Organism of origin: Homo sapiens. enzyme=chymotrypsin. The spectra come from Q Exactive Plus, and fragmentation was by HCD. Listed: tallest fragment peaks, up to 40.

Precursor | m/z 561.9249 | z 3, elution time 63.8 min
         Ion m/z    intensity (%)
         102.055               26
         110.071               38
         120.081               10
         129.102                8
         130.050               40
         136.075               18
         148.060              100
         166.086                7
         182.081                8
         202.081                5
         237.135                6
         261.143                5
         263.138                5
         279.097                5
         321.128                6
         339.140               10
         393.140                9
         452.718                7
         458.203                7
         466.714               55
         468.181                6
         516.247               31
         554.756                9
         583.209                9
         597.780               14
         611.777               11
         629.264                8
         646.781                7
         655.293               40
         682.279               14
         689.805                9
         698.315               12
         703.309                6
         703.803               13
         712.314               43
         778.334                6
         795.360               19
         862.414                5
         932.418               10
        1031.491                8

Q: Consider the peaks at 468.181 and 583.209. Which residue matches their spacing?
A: Peak-to-peak difference 115.028; matches aspartate (D), residue mass 115.027.

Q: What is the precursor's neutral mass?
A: 1682.753 Da, the result of (m/z minus 1.00728) times 3.

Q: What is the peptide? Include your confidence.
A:
1. SNHEDVIHVYDNIE [high, 99%]

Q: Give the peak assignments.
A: 102.055 -> imm(E), 110.071 -> imm(H), 130.050 -> y1-H2O, 136.075 -> imm(Y), 148.060 -> y1, 202.081 -> b2, 237.135 -> internal HV, 261.143 -> y2, 263.138 -> internal VY, 279.097 -> internal YD, 321.128 -> b3-H2O, 339.140 -> b3, 393.140 -> internal YDN, 458.203 -> b8-NH3²⁺, 466.714 -> b8²⁺, 468.181 -> b4, 516.247 -> b9²⁺, 583.209 -> b5, 597.780 -> b10²⁺, 646.781 -> b11-NH3²⁺, 655.293 -> b11²⁺, 682.279 -> b6, 703.309 -> b12-H2O²⁺, 703.803 -> b12-NH3²⁺, 712.314 -> b12²⁺, 778.334 -> b7-NH3, 795.360 -> b7, 932.418 -> b8, 1031.491 -> b9

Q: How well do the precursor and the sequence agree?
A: That is an error of -0.4 ppm, since the calculated m/z is 561.9252.

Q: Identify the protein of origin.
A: Translational activator of cytochrome c oxidase 1 (TACO1, Q9BSH4), residues 284 to 297.

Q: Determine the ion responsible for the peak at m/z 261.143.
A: The peak at m/z 261.143 is assigned to y2, which represents the last 2 residues (IE), charge 1+.